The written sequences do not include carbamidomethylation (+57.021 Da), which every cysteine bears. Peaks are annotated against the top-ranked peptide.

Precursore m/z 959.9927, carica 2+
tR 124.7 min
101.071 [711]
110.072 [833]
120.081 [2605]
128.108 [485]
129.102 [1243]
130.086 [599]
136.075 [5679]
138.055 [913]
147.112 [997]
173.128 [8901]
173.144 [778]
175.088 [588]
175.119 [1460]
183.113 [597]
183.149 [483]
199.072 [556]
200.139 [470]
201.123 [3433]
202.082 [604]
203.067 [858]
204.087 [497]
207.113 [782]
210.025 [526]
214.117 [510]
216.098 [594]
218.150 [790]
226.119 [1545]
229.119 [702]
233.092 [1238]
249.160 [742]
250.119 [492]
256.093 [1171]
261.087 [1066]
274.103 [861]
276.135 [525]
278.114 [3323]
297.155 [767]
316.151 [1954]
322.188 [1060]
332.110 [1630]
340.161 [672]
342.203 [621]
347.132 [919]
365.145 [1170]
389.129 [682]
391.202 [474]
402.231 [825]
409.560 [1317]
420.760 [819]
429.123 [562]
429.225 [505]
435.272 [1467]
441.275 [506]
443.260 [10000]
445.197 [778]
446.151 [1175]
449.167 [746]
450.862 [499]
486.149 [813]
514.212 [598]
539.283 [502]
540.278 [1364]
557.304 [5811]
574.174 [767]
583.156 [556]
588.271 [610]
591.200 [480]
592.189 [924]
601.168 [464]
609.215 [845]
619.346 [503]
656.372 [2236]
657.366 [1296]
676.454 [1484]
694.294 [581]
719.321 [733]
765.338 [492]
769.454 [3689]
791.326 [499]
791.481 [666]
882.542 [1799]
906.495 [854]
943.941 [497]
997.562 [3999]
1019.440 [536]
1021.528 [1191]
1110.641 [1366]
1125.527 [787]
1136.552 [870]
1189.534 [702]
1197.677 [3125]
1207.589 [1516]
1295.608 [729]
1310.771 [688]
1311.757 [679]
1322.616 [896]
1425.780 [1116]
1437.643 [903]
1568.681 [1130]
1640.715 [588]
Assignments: no assignments
Best candidate: no reliable match
Observed mass: 1917.971 Da

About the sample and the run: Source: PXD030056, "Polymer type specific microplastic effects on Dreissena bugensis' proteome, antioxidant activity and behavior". Sample species: Dreissena rostriformis bugensis. The sample: material: digestive gland. The proteins underwent trypsin digestion. Source instrument: Q Exactive HF-X.